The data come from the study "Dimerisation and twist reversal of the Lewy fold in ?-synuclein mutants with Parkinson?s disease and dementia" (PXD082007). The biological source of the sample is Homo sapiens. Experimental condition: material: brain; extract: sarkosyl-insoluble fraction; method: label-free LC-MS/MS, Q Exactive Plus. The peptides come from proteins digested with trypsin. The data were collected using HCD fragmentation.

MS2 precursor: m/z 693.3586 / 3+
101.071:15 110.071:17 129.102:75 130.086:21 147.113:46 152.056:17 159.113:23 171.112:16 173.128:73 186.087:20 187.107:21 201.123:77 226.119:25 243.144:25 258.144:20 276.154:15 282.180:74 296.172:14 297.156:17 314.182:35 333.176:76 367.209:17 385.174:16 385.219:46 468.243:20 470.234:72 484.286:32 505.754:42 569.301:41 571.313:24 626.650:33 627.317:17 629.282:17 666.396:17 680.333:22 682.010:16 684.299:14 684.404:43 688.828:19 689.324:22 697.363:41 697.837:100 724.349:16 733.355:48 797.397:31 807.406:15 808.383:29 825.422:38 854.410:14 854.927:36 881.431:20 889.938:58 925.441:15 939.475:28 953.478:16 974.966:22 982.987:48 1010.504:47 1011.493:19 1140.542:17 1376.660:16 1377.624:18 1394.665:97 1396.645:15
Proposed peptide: LSVANKAPGTEGQQQVHGEK
Conf.: very strong
Formula: C87H144N28O31; Calculated monoisotopic mass: 2077.0552 Da; Backbone bonds with an ion: 15 of 19; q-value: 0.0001; From protein: Protein lifeguard 2 (FAIM2, Q9BWQ8); Protein positions: 6-25; Measured neutral mass: 2077.054 Da
Peak annotations:
y_13^2+: 697.837
y_13: 1394.665
b_2: 201.123
y_3: 333.176
y_1-H2O: 129.102
b_3-H2O: 282.180
a_2: 173.128
y_4: 470.234
y_17^2+: 889.938
y_19^2+: 982.987
y_14^2+: 733.355
y_9: 1010.504
internal-ANKA: 385.219
y_1: 147.113
b_7: 684.404
y_9^2+: 505.754
y_6: 697.363
y_5: 569.301
y_7: 825.422
internal-ANK: 314.182
y_18^3+: 626.650
y_15^2+: 797.397
y_7-NH3: 808.383
y_18^2+: 939.475
internal-NK: 243.144
internal-APG: 226.119
internal-SV-CO: 159.113
y_13-NH3^2+: 689.324
y_6-NH3: 680.333
internal-SV: 187.107
y_1-NH3: 130.086
y_2-H2O: 258.144
y_17-NH3^2+: 881.431
b_5-NH3: 468.243
internal-AN: 186.087
y_13-H2O^2+: 688.828
y_13-NH3: 1377.624
immonium H: 110.071
b_13^2+: 627.317
b_7-H2O: 666.396
y_14-H2O^2+: 724.349
internal-PGTE: 385.174
y_8: 953.478
internal-VA: 171.112
y_13-H2O: 1376.660
y_2: 276.154
immonium Q: 101.071
y_7-H2O: 807.406